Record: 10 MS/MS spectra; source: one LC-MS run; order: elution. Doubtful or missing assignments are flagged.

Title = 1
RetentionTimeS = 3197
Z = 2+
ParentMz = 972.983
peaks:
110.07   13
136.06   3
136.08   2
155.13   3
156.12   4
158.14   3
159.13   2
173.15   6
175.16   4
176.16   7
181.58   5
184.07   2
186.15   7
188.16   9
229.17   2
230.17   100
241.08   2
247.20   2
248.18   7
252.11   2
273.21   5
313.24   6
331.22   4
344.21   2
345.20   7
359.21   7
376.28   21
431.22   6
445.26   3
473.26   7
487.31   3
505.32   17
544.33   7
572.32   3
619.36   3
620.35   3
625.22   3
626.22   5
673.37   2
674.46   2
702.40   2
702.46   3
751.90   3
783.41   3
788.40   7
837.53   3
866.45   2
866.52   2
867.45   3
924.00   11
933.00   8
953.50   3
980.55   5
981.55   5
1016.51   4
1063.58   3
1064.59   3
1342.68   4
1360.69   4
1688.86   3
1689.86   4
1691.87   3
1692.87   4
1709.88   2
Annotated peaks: y1 376.28, y2 505.32, y3 620.35, y4 783.41, b1 345.20, b2 702.46, b4 980.55, y2-H2O 487.31, y5-H3PO4 866.45, b5-H3PO4 1063.58, a2 674.46, a3 837.53, Imm-Y 136.08, whole tag 230.17, y5-H3PO4 iso1 867.45, b4 iso1 981.55, b5-H3PO4 iso1 1064.59
Best hit: (tmt)-DK(tmt)YDT(ph)YDEK(tmt) selected as M+1
Match confidence: 95%
Taxon: Plasmodium falciparum

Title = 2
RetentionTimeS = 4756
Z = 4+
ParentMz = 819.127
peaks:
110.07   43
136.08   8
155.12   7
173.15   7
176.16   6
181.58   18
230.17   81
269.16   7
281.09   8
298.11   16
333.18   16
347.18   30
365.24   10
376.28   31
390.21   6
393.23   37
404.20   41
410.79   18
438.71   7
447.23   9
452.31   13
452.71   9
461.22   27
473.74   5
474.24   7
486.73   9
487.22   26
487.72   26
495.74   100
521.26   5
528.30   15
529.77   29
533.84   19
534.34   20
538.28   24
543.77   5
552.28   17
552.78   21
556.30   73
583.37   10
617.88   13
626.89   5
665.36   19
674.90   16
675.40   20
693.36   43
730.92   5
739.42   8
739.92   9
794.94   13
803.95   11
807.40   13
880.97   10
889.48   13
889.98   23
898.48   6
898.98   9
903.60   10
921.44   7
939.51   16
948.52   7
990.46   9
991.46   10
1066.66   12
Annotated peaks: y1 376.28, y3^2 410.79, b1 393.23, b2 556.30, b3 693.36, b3^2 347.18, b4 807.40, b4^2 404.20, b5 921.44, b5^2 461.22, y4-H3PO4 903.60, y4-H3PO4^2 452.31, y5-H3PO4 1066.66, y5-H3PO4^2 533.84, y6-H3PO4^2 583.37, b5-NH3^2 452.71, b6-H3PO4 990.46, b6-H3PO4^2 495.74, b7-H3PO4^2 552.28, a1 365.24, a2 528.30, a3 665.36, int(S(ph)I) 281.09, Imm-H 110.07, Imm-Y 136.08, whole tag 230.17, y5-H3PO4^2 iso1 534.34, b7-H3PO4^2 iso1 552.78, b6-H3PO4 iso1 991.46
Best hit: (tmt)-YYHNNS(ph)IVGDQENS(ph)VYT(ph)SK(tmt)K(tmt)
Match confidence: 85%
Other candidates: (tmt)-YYHNNS(ph)IVGDQENS(ph)VYTS(ph)K(tmt)K(tmt) - 5%
The fragments leave the site open.
Taxon: Plasmodium falciparum

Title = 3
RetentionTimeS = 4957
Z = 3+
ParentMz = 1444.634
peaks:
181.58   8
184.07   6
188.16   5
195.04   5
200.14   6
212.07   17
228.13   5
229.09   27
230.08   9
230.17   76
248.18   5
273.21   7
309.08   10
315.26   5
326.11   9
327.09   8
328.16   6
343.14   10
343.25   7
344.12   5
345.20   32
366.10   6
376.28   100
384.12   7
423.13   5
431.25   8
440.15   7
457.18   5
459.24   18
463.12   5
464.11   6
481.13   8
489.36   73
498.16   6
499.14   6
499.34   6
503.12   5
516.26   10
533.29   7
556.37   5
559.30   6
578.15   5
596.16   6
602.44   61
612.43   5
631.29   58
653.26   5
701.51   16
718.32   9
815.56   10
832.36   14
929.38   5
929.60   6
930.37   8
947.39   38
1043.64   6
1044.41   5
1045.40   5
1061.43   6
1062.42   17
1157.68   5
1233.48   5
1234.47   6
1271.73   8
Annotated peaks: y1 376.28, y2 489.36, y3 602.44, y4 701.51, y5 815.56, y6 929.60, y7 1043.64, y8 1157.68, y9 1271.73, b1 345.20, b2 459.24, b3 516.26, b4 631.29, b5 718.32, b6 832.36, b7 947.39, b8 1062.42, b10 1234.47, b7-H2O 929.38, b7-NH3 930.37, b8-H2O 1044.41, b8-NH3 1045.40, a2 431.25, int(NI-CO) 200.14, int(NI) 228.13, int(NN) 229.09, int(ND) 230.08, int(NNV) 328.16, int(NNN) 343.14, int(DNN) 344.12, int(NNNN) 457.18, whole tag 230.17
Best hit: (tmt)-DNGDSNDN(deam)GDNNNDNGDNNDNGDNNIINNNNNVIIK(tmt)
Match confidence: 30%
Other candidates: (tmt)-DNGDSNDNGDNNNDN(deam)GDNNDNGDNNIINNNNNVIIK(tmt) - 20%; (tmt)-DNGDSNDNGDNNNDNGDNNDN(deam)GDNNIINNNNNVIIK(tmt) - 20%
The fragments leave the site open.

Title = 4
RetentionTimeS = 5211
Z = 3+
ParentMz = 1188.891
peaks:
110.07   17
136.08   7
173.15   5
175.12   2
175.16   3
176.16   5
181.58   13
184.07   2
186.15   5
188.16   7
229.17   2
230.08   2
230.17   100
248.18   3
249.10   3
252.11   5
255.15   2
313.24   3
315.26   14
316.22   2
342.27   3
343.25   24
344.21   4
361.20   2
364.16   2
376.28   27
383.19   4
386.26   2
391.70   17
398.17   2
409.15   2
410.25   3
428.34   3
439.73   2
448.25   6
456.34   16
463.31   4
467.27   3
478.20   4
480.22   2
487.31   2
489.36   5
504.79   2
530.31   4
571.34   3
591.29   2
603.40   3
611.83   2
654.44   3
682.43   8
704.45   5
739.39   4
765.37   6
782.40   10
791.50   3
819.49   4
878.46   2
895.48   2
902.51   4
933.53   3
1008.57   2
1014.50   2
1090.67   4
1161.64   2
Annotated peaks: y1 376.28, y2 463.31, b1 343.25, b2 456.34, b4 682.43, b5 819.49, b5^2 410.25, b6 933.53, b6^2 467.27, b8 1161.64, a1 315.26, a2 428.34, a4 654.44, a5 791.50, int(PEH) 364.16, int(PEHN) 478.20, int(HNID) 480.22, int(PEHNI) 591.29, Imm-H 110.07, Imm-Y 136.08, whole tag 230.17
Best hit: (tmt)-ILPEHNIDQDT(ph)N(deam)Y(ph)EESVK(tmt)NENSK(tmt)
Match confidence: 20%
Other candidates: (tmt)-ILPEHNIDQDT(ph)NY(ph)EESVK(tmt)N(deam)ENSK(tmt) - 10%; (tmt)-ILPEHNIDQDTNY(ph)EES(ph)VK(tmt)NENSK(tmt) selected as M+1 - 10%; (tmt)-ILPEHNIDQDT(ph)NYEES(ph)VK(tmt)NENSK(tmt) selected as M+1 - 5%

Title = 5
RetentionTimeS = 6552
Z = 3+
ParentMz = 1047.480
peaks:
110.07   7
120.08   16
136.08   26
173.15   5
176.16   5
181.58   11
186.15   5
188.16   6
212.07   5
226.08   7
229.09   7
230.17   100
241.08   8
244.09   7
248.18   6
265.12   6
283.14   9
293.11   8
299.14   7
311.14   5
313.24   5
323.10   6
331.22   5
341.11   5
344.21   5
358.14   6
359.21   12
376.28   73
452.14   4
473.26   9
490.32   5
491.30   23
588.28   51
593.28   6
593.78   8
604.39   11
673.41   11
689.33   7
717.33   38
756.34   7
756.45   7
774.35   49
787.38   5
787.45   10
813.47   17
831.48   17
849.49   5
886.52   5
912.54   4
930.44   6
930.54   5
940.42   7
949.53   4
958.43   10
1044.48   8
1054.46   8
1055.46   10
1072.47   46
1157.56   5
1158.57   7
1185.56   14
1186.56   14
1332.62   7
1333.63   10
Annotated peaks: y1 376.28, y2 491.30, y3 604.39, y8 1157.56, b1 359.21, b2 473.26, b3 588.28, b4 717.33, b5 774.35, b7 958.43, b8 1072.47, b9 1185.56, b10 1332.62, y4-H3PO4 673.41, y6-H3PO4 831.48, y7-H3PO4 930.54, b5-H2O 756.34, b7-H2O 940.42, b8-H2O 1054.46, a1 331.22, a4 689.33, a7 930.44, a8 1044.48, int(EN-H2O) 226.08, int(NN) 229.09, int(EN) 244.09, int(YE-CO) 265.12, int(FY-CO) 283.14, int(YE) 293.11, int(PSN) 299.14, int(FY) 311.14, int(ENN) 358.14, Imm-F 120.08, Imm-Y 136.08, whole tag 230.17, b8-H2O iso1 1055.46, y8 iso1 1158.57, b9 iso1 1186.56, b10 iso1 1333.63
Best hit: (tmt)-ENDEGPSNIFYEENNEVGTS(ph)LDK(tmt) selected as M+2
Match confidence: 85%
Other candidates: (tmt)-ENDEGPSNIFYEENNEVGT(ph)SLDK(tmt) selected as M+2 - 10%
The fragments leave the site open.
Taxon: Plasmodium falciparum

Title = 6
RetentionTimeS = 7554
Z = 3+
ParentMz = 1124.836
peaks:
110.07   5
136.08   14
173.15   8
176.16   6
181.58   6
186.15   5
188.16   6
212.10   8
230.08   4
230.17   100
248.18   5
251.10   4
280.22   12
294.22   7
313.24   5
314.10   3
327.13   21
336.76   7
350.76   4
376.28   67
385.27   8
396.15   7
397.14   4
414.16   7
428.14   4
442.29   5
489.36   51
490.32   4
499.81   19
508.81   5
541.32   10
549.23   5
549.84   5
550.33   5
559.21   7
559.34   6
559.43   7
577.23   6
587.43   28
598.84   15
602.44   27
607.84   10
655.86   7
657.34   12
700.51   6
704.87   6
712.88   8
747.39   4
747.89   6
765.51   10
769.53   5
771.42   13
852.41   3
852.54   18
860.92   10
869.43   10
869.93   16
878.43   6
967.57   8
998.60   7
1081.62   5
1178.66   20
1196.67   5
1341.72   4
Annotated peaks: y1 376.28, y2 489.36, y3 602.44, y4 765.51, y5 852.54, y6 967.57, y7 1081.62, y8 1178.66, b1 587.43, b1^2 294.22, b2 700.51, b2^2 350.76, b3-H3PO4 769.53, b3-H3PO4^2 385.27, b4-H3PO4^2 442.29, b5-H3PO4 998.60, b5-H3PO4^2 499.81, b6-H3PO4^2 550.33, b7-H3PO4^2 607.84, a1 559.43, int(PN) 212.10, int(ND) 230.08, int(SY) 251.10, int(PND) 327.13, int(PNDS) 414.16, int(PNDSY) 577.23, Imm-Y 136.08, whole tag 230.17
Best hit: (tmt)-K(tmt)LS(ph)NDTDNNS(ph)EDY(ph)PNDSYILK(tmt)
Match confidence: 90%
Other candidates: (tmt)-K(tmt)LS(ph)NDT(ph)DNNS(ph)EDYPNDSYILK(tmt) - 10%
The fragments leave the site open.
Taxon: Plasmodium falciparum

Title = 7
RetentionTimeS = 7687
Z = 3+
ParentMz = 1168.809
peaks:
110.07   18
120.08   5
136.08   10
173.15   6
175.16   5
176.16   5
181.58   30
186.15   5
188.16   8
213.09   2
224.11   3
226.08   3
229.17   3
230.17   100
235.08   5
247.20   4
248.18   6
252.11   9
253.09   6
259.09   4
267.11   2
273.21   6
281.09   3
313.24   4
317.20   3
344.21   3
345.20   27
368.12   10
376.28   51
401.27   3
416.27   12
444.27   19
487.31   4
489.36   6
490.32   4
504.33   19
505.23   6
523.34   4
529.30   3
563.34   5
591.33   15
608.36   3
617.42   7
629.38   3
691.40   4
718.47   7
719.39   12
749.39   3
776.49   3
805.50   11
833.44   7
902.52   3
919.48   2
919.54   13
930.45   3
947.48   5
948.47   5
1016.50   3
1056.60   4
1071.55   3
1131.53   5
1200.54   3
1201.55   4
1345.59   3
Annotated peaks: y1 376.28, y2 504.33, y3 617.42, y4 718.47, y5 805.50, y6 919.54, y7 1056.60, b1 345.20, b2 444.27, b3 591.33, b4 719.39, b5 833.44, b6 947.48, y2-NH3 487.31, y6-NH3 902.52, b6-NH3 930.45, b7-H3PO4 1016.50, b8-H3PO4 1131.53, a1 317.20, a2 416.27, a3 563.34, a4 691.40, a6 919.48, int(NH-CO) 224.11, int(NH) 252.11, int(IS(ph)-CO) 253.09, int(IS(ph)) 281.09, Imm-H 110.07, Imm-F 120.08, Imm-Y 136.08, whole tag 230.17
Best hit: (tmt)-DVFQNNS(ph)DS(ph)YIS(ph)S(ph)NDVNHNSTIQK(tmt)
Match confidence: 25%
Other candidates: (tmt)-DVFQNNS(ph)DS(ph)Y(ph)IS(ph)SNDVNHNSTIQK(tmt) - 25%; (tmt)-DVFQNNS(ph)DSY(ph)IS(ph)S(ph)NDVNHNSTIQK(tmt) - 20%; (tmt)-DVFQNNS(ph)DS(ph)Y(ph)ISS(ph)NDVNHNSTIQK(tmt) - 20%
The fragments leave the site open.
Taxon: Plasmodium falciparum

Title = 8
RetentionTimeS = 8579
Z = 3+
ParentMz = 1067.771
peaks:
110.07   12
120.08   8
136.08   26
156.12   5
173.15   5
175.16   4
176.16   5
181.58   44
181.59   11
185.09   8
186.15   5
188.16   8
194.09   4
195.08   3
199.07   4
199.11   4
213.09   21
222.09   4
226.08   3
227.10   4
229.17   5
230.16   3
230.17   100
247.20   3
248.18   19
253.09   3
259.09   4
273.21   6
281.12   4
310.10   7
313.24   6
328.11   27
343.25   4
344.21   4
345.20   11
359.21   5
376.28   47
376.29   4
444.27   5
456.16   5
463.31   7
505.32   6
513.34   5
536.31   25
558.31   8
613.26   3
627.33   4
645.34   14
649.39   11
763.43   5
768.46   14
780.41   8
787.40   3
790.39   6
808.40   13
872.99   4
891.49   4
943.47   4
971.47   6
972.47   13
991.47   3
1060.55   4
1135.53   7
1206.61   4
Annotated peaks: y1 376.28, y2 536.31, y3 649.39, y4 763.43, y5 891.49, b1 345.20, b2 444.27, b3 558.31, b4 645.34, b5 808.40, b6 971.47, b4-H2O 627.33, b5-H2O 790.39, a5 780.41, a6 943.47, Imm-Y 136.08, whole tag 230.17
Best hit: (tmt)-DVNSYYYS(ph)SMEGIGS(ph)S(ph)TQNIC(cam)K(tmt)
Match confidence: 10%
Other candidates: (tmt)-DVNSYYYS(ph)SMEGIGSS(ph)T(ph)QNIC(cam)K(tmt) - 5%; (tmt)-DVNSYYYSS(ph)MEGIGS(ph)S(ph)TQNIC(cam)K(tmt) - 5%; (tmt)-DVNSYYYS(ph)SMEGIGS(ph)ST(ph)QNIC(cam)K(tmt) - 5%
The fragments leave the site open.

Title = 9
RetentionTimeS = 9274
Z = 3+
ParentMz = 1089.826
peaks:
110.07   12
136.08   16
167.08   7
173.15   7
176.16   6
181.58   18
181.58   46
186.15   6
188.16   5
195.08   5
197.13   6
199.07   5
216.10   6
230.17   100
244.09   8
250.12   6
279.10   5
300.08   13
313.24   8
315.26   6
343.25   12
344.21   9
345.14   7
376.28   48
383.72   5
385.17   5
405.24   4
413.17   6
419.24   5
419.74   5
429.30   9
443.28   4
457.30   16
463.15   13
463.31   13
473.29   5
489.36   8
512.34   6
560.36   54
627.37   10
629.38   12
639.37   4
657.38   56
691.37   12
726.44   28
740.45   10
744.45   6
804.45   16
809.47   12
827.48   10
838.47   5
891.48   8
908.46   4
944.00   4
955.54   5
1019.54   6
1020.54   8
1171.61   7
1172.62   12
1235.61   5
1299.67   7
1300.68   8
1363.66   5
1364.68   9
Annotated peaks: y1 376.28, y2 463.31, y3 560.36, b1 343.25, b2 457.30, b4 691.37, b5 804.45, b6 891.48, b7 1019.54, b9 1235.61, b10 1363.66, y4-H3PO4 629.38, y5-H3PO4 726.44, y7-H3PO4 1020.54, b4-CH4SO 627.37, b5-CH4SO 740.45, b6-CH4SO 827.48, b7-CH4SO 955.54, b9-CH4SO 1171.61, b10-CH4SO 1299.67, a1 315.26, a2 429.30, int(QTD) 345.14, Imm-Y 136.08, whole tag 230.17, b10-CH4SO iso1 1300.68
Best hit: (tmt)-LNM(ox)SLSQTDQIYDS(ph)DLLT(ph)PS(ph)PSK(tmt)
Match confidence: 45%
Other candidates: (tmt)-LNM(ox)SLSQTDQIY(ph)DSDLLT(ph)PS(ph)PSK(tmt) - 30%; (tmt)-LNM(ox)SLSQTDQIY(ph)DS(ph)DLLTPS(ph)PSK(tmt) - 15%; (tmt)-LNM(ox)SLSQTDQIY(ph)DS(ph)DLLT(ph)PSPSK(tmt) - 5%
The fragments leave the site open.
Taxon: Plasmodium falciparum

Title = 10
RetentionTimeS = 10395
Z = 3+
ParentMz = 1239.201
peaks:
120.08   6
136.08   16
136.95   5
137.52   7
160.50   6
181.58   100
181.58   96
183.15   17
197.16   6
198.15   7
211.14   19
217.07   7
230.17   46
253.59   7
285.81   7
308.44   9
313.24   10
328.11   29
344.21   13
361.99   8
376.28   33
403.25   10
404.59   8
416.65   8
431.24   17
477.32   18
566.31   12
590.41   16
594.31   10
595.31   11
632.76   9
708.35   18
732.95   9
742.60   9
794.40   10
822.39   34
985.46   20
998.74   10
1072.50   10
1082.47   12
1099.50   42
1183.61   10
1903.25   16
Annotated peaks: y1 376.28, y2 477.32, y3 590.41, b1 344.21, b2 431.24, b3 594.31, b4 708.35, b5 822.39, b6 985.46, b7 1099.50, b7-NH3 1082.47, a2 403.25, a3 566.31, a5 794.40, int(PDD) 328.11, Imm-F 120.08, Imm-Y 136.08, whole tag 230.17
Best hit: (tmt)-NSYNNYNVPIFPDDLDQT(ph)S(ph)EDNT(ph)ITK(tmt)
Match confidence: 65%

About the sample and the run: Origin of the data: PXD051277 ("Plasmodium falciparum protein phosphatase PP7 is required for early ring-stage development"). This one is from Plasmodium falciparum 3D7. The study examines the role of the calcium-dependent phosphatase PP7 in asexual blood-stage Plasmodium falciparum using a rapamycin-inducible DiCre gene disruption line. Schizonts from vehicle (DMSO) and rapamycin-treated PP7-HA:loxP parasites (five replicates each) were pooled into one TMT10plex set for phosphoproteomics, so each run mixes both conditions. Conditions of this sample: strain: 3D7 DiCre PP7-HA:loxP; material: schizonts (saponin-lysed parasite pellet); medium: RPMI 1640 with Albumax II in human erythrocytes; extract: SMOAC phosphopeptide enrichment, basic reversed-phase fractionation; tmt channels: vehicle (DMSO) vs rapamycin-induced PP7 disruption, 5 each; fraction: fraction 4. The enzyme used for digestion was trypsin. Mass spectrometer: Orbitrap Eclipse. Fragmentation method: HCD.